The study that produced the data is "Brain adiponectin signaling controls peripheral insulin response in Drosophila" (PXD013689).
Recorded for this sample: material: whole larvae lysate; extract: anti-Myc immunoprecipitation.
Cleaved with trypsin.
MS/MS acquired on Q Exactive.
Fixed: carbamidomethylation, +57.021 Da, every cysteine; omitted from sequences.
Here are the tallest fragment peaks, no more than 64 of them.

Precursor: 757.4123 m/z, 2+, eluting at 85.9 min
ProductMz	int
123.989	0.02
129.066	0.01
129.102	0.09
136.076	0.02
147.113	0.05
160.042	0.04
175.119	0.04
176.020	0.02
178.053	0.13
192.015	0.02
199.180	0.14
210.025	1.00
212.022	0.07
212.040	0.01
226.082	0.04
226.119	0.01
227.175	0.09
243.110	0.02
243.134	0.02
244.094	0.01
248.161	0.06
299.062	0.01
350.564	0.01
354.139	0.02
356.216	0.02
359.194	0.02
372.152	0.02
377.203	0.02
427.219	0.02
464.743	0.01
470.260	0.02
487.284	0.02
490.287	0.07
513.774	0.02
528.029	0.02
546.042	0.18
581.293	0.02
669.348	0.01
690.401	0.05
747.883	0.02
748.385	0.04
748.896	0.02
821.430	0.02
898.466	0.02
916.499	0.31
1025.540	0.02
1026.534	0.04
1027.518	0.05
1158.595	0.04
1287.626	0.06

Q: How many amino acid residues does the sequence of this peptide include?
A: A total of 13 residues.

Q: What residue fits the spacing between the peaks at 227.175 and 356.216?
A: Delta = 129.041; match: glutamate (E) (residue mass 129.043).

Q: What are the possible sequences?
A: LLENQPETVIETK
Certainty: 99%

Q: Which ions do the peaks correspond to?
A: 129.10 [y1-H2O+], 147.11 [y1+], 199.18 [a2+], 227.18 [b2+], 248.16 [y2+], 354.14 [internal ENQ-H2O], 356.22 [b3+], 359.19 [y3-H2O+], 372.15 [internal ENQ], 377.20 [y3+], 427.22 [internal PETV], 470.26 [b4+], 490.29 [y4+], 513.77 [y9-H2O++], 581.29 [b5-NH3+], 669.35 [internal PETVIE], 690.40 [y6+], 748.90 [p-NH3++], 916.50 [y8+], 1026.53 [y9-H2O+], 1027.52 [y9-NH3+], 1158.60 [y10+]

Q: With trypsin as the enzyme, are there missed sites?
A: Missed sites: 0.

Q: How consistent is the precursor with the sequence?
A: The error is +4.3 ppm relative to the theoretical m/z of 757.4090.